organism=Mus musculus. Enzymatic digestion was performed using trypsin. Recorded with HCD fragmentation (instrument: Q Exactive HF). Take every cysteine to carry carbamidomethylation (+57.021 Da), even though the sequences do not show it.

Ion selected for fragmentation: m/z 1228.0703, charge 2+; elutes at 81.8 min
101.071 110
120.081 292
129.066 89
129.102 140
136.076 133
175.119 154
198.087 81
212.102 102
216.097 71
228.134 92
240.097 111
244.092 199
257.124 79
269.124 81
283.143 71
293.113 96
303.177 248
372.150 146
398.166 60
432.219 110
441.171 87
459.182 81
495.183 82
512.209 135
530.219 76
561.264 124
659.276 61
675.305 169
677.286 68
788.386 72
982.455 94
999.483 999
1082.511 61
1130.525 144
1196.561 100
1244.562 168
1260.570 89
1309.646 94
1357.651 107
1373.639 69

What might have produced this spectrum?
1. DQQSAFYEILNM[+15.9949]PNLNEEQR (0.90)

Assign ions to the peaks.
| m/z | ion |
|---|---|
| 175.119 | y1+ |
| 303.177 | y2+ |
| 432.219 | y3+ |
| 561.264 | y4+ |
| 675.305 | y5+ |
| 788.386 | y6+ |
| 999.483 | y8+ |
| 1260.570 | y10+ |
| 1373.639 | y11+ |
| 244.092 | b2+ |
| 372.150 | b3+ |
| 459.182 | b4+ |
| 530.219 | b5+ |
| 677.286 | b6+ |
| 982.455 | y8-NH3+ |
| 1196.561 | y10-CH4SO+ |
| 1309.646 | y11-CH4SO+ |
| 441.171 | b4-H2O+ |
| 512.209 | b5-H2O+ |
| 659.276 | b6-H2O+ |
| 216.097 | a2+ |
| 212.102 | int(PN) |
| 228.134 | int(LN) |
| 257.124 | int(QQ) |
| 293.113 | int(YE) |
| 101.071 | immonium Q |
| 120.081 | immonium F |
| 136.076 | immonium Y |

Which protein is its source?
Immunoglobulin G-binding protein A (spa, P38507, Staphylococcus aureus), residues 103 to 122.